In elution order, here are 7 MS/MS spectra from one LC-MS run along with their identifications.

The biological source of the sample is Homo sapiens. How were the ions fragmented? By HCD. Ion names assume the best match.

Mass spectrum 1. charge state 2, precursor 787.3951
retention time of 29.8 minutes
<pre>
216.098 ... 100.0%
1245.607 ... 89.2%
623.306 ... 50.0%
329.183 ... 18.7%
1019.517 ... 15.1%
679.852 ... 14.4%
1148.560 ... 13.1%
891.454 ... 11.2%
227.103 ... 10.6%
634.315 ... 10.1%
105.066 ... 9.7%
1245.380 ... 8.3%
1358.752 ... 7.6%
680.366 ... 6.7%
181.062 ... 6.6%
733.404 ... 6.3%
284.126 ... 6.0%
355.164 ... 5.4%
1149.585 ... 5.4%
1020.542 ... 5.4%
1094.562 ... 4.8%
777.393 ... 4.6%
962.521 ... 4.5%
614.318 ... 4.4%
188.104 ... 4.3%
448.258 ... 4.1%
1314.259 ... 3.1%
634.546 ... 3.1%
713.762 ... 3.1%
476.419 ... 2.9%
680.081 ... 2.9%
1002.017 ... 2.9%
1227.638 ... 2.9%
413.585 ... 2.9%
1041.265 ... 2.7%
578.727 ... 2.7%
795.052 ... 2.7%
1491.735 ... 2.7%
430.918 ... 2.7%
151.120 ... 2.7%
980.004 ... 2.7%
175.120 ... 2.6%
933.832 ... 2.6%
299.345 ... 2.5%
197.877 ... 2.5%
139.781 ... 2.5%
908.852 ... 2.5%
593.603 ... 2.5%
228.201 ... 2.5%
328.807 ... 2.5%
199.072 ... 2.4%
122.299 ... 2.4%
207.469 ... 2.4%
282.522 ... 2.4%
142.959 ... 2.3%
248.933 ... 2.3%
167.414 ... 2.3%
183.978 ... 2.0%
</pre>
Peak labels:
* 175.120 = y1+
* 448.258 = y4+
* 634.315 = y6+
* 891.454 = y9+
* 1019.517 = y11+
* 1148.560 = y12+
* 1245.607 = y13+
* 623.306 = y13++
* 679.852 = y14++
* 216.098 = b2+
* 329.183 = b3+
* 199.072 = b2-NH3+
* 188.104 = a2+
* 227.103 = int(PE)
* 284.126 = int(PEG)
* 355.164 = int(PEGA)
ID: SQLPEGASAVGESSVR
Est. probability: 99%
Mass error: +0.8 ppm | From protein: Charged multivesicular body protein 1a (CHMP1A, Q9HD42) | Protein's organism: Homo sapiens | Order not fixed by the main ion series: S1-Q2, G6-A7, S8-V10, G11-E12, S13-V15

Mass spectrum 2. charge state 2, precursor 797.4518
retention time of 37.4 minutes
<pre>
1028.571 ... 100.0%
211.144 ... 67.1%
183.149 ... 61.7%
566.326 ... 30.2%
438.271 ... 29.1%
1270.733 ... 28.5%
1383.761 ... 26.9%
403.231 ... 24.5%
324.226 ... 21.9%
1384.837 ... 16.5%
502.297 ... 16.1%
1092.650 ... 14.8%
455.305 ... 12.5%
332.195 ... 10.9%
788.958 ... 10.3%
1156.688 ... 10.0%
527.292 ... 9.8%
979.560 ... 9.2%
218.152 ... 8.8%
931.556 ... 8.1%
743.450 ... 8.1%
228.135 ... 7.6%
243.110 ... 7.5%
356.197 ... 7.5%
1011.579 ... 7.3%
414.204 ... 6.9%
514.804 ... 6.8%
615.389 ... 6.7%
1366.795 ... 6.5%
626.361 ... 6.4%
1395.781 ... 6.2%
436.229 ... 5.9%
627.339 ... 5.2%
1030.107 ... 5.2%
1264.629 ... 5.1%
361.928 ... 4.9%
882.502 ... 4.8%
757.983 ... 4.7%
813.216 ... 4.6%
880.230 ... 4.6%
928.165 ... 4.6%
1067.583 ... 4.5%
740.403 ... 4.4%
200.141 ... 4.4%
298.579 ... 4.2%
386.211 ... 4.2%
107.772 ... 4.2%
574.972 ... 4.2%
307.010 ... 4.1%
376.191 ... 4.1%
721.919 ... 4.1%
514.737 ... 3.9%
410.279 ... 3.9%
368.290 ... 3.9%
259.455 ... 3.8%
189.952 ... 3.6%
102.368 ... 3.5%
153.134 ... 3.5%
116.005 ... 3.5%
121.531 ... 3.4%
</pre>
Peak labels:
* 218.152 = y2+
* 332.195 = y3+
* 403.231 = y4+
* 502.297 = y5+
* 615.389 = y6+
* 743.450 = y7+
* 1028.571 = y10+
* 1383.761 = y13+
* 211.144 = b2+
* 324.226 = b3+
* 438.271 = b4+
* 566.326 = b5+
* 200.141 = y2-H2O+
* 386.211 = y4-NH3+
* 627.339 = y12-NH3++
* 740.403 = y14-NH3++
* 183.149 = a2+
* 410.279 = a4+
* 228.135 = int(LN)
* 243.110 = int(NQ)
ID: PILNQPSTQIVANAK
Est. probability: 99%
Mass error: +0.3 ppm | From protein: Perilipin-2 (PLIN2, Q99541) | Protein's organism: Homo sapiens | Order not fixed by the main ion series: P1-I2, P6-T8, A14-K15

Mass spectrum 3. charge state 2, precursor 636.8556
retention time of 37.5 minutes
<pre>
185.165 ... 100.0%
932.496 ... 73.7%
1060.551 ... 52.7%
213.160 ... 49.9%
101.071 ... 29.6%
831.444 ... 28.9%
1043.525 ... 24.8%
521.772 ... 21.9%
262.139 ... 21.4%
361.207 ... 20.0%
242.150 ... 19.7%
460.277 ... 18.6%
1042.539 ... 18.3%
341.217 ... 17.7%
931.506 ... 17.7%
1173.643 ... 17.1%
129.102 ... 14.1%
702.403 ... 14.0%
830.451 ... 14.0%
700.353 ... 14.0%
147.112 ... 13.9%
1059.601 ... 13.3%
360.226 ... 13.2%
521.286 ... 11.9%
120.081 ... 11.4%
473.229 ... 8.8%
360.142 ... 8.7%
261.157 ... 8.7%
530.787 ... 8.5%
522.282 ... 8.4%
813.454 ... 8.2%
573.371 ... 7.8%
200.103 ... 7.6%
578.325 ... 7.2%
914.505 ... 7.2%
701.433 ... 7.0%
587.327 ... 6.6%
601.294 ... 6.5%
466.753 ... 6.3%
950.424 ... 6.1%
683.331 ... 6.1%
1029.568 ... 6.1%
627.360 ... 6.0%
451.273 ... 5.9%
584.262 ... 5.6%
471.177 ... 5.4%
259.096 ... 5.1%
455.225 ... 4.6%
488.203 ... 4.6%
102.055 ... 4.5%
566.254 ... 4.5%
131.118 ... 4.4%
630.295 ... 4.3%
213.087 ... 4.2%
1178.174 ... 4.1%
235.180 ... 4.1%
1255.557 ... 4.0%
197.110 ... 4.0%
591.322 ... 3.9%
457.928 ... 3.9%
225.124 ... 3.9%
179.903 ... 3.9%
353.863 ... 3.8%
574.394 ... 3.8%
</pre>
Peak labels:
* 147.112 = y1+
* 262.139 = y2+
* 361.207 = y3+
* 460.277 = y4+
* 573.371 = y5+
* 702.403 = y6+
* 831.444 = y7+
* 932.496 = y8+
* 466.753 = y8++
* 1060.551 = y9+
* 530.787 = y9++
* 1173.643 = y10+
* 587.327 = y10++
* 213.160 = b2+
* 341.217 = b3+
* 700.353 = b6+
* 129.102 = y1-H2O+
* 1042.539 = y9-H2O+
* 1043.525 = y9-NH3+
* 521.772 = y9-H2O++
* 578.325 = y10-H2O++
* 683.331 = b6-NH3+
* 185.165 = a2+
* 242.150 = int(LQ)
* 360.142 = int(TEE)
* 101.071 = immonium Q
* 102.055 = immonium E
ID: VLQTEELVVN(deam)K
Est. probability: 99%
Mass error: -0.5 ppm | From protein: Semenogelin-2 (SEMG2, Q02383) | Protein's organism: Homo sapiens | Order not fixed by the main ion series: none

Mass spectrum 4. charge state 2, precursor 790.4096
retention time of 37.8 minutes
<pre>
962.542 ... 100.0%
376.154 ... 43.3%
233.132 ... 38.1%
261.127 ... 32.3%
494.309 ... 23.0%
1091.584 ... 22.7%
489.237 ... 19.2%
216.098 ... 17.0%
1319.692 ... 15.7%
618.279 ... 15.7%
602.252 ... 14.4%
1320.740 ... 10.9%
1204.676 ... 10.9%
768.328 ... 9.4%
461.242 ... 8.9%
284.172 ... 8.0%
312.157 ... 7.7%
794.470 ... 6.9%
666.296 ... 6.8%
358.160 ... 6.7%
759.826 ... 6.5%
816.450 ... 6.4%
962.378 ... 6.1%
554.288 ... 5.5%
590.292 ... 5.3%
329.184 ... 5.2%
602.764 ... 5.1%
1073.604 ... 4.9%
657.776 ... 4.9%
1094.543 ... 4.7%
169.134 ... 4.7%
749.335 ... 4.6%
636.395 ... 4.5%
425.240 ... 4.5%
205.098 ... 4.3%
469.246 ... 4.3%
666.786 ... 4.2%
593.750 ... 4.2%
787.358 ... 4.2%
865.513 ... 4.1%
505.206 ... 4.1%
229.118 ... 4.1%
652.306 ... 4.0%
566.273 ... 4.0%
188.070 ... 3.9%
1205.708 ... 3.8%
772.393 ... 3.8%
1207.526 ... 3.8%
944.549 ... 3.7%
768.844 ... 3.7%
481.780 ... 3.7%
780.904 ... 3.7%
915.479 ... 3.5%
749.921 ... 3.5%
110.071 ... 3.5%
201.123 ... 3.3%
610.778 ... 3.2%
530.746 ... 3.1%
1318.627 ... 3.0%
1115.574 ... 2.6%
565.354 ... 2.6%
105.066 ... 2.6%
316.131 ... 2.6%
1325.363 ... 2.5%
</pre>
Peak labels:
* 284.172 = y2+
* 494.309 = y4+
* 962.542 = y10+
* 481.780 = y10++
* 1091.584 = y11+
* 1204.676 = y12+
* 1319.692 = y13+
* 261.127 = b2+
* 376.154 = b3+
* 489.237 = b4+
* 618.279 = b5+
* 312.157 = b3-CH4SO+
* 425.240 = b4-CH4SO+
* 233.132 = a2+
* 461.242 = a4+
* 201.123 = int(LD-CO)
* 229.118 = int(LD)
* 358.160 = int(DLE)
* 110.071 = immonium H
ID: M(ox)LDLEPASAAAPLHK
Est. probability: 99%
Mass error: -1.9 ppm | From protein: Tensin-1 (TNS1, Q9HBL0) | Protein's organism: Homo sapiens | Order not fixed by the main ion series: M1-L2, P6-A11, P12-L13, H14-K15

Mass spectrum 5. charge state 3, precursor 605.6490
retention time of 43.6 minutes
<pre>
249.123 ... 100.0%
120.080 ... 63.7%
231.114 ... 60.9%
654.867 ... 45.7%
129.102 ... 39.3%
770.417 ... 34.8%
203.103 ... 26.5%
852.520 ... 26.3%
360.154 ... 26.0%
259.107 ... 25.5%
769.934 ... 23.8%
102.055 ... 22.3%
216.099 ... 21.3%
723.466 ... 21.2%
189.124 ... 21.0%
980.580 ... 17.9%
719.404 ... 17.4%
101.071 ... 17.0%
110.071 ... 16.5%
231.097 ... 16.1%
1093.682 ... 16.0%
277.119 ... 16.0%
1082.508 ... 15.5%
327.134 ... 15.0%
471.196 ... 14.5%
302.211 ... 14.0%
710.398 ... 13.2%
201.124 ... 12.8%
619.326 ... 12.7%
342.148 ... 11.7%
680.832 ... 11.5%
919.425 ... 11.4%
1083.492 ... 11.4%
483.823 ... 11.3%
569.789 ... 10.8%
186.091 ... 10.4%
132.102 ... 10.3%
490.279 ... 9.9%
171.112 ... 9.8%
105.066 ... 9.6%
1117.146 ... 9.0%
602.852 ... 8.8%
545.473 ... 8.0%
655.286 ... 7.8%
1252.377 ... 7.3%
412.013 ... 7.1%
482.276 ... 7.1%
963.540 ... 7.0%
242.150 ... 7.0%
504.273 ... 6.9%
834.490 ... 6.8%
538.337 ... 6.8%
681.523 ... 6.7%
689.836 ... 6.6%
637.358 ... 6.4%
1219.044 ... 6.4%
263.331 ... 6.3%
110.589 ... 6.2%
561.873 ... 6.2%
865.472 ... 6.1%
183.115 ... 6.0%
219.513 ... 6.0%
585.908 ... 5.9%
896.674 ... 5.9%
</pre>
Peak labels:
* 132.102 = y1+
* 189.124 = y2+
* 302.211 = y3+
* 538.337 = y5+
* 654.867 = y12++
* 277.119 = b2+
* 171.112 = y2-H2O+
* 834.490 = y8-H2O+
* 259.107 = b2-H2O+
* 360.154 = b3-H2O+
* 102.055 = a1+
* 249.123 = a2+
* 101.071 = immonium Q
* 110.071 = immonium H
* 120.080 = immonium F
ID: EFTESQLQEGKHVIGL
Est. probability: 90%
Mass error: +2.3 ppm | From protein: Transgelin (TAGLN, Q01995) | Protein's organism: Homo sapiens | Order not fixed by the main ion series: E1-F2, T3-E4, S5-K11, H12-V13

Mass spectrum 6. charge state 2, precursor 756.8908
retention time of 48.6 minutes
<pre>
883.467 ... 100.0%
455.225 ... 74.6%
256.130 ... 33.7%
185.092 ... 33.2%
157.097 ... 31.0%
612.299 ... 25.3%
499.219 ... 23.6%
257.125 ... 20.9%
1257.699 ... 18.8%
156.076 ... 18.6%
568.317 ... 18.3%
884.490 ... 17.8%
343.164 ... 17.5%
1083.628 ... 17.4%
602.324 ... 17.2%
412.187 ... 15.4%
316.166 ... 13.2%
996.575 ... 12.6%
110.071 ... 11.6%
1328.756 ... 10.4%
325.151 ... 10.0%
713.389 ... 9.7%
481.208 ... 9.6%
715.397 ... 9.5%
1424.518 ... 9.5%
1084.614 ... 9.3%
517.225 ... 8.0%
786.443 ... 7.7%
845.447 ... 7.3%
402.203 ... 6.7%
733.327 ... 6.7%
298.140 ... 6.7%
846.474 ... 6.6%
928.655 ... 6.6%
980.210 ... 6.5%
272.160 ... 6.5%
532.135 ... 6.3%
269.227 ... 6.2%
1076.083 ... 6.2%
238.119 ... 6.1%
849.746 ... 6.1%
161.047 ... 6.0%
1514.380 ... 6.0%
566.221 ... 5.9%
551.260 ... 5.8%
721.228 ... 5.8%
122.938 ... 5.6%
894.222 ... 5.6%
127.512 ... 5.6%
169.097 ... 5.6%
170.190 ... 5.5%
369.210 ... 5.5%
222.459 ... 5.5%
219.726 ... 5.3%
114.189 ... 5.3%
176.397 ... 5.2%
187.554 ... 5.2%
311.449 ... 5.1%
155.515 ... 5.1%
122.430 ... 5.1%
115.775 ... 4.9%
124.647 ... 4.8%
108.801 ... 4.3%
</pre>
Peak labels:
* 156.076 = y1+
* 257.125 = y2+
* 455.225 = y4+
* 883.467 = y8+
* 185.092 = b2+
* 256.130 = b3+
* 343.164 = b4+
* 517.225 = b6+
* 238.119 = b3-H2O+
* 325.151 = b4-H2O+
* 412.187 = b5-H2O+
* 499.219 = b6-H2O+
* 612.299 = b7-H2O+
* 157.097 = a2+
* 169.097 = int(PA)
* 316.166 = int(PAF)
* 110.071 = immonium H
ID: SPASSSLPAFLPTTH
Est. probability: 99%
Mass error: +3.3 ppm | From protein: Tensin-1 (TNS1, Q9HBL0) | Protein's organism: Homo sapiens | Order not fixed by the main ion series: S1-P2, P8-L11, P12-T13

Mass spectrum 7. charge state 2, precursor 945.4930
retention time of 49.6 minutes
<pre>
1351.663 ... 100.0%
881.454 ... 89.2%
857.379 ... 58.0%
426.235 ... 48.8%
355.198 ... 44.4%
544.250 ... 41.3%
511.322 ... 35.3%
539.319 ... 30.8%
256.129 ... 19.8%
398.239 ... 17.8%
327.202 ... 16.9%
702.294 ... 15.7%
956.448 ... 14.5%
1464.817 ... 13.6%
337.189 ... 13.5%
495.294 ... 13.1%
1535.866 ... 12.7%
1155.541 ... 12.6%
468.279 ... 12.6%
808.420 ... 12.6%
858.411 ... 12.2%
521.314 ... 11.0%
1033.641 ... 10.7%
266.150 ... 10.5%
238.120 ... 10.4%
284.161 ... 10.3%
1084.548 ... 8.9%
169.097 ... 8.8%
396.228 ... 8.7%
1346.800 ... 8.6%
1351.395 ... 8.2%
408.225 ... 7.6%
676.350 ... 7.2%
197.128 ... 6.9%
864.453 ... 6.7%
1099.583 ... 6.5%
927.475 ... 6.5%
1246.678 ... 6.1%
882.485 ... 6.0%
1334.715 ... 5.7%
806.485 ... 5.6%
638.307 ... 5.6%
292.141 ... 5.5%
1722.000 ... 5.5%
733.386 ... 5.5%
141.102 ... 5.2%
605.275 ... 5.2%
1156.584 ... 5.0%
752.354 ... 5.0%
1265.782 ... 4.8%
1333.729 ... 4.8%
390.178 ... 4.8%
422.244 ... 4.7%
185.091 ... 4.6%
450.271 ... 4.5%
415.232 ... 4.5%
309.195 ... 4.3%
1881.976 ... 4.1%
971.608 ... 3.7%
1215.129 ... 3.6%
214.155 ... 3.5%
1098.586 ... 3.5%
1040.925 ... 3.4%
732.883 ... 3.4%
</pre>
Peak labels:
* 390.178 = y3+
* 544.250 = y5+
* 857.379 = y8+
* 956.448 = y9+
* 1155.541 = y11+
* 1351.663 = y13+
* 732.883 = y14++
* 169.097 = b2+
* 256.129 = b3+
* 355.198 = b4+
* 426.235 = b5+
* 539.319 = b6+
* 806.485 = b9+
* 238.120 = b3-H2O+
* 337.189 = b4-H2O+
* 408.225 = b5-H2O+
* 141.102 = a2+
* 327.202 = a4+
* 398.239 = a5+
* 511.322 = a6+
* 185.091 = int(PS)
* 197.128 = int(PV)
* 266.150 = int(PSV-H2O)
* 284.161 = int(PSV)
* 292.141 = int(PGH)
* 468.279 = int(PSVAL)
* 495.294 = int(PVAQV)
* 733.386 = y14++ iso1
ID: APSVALPVAQVPTDPGHFS
Est. probability: 99%
Mass error: +1.7 ppm | From protein: Heat shock protein beta-6 (HSPB6, O14558) | Protein's organism: Homo sapiens | Order not fixed by the main ion series: A1-P2, P7-V8, P12-D14, P15-G16, H17-S19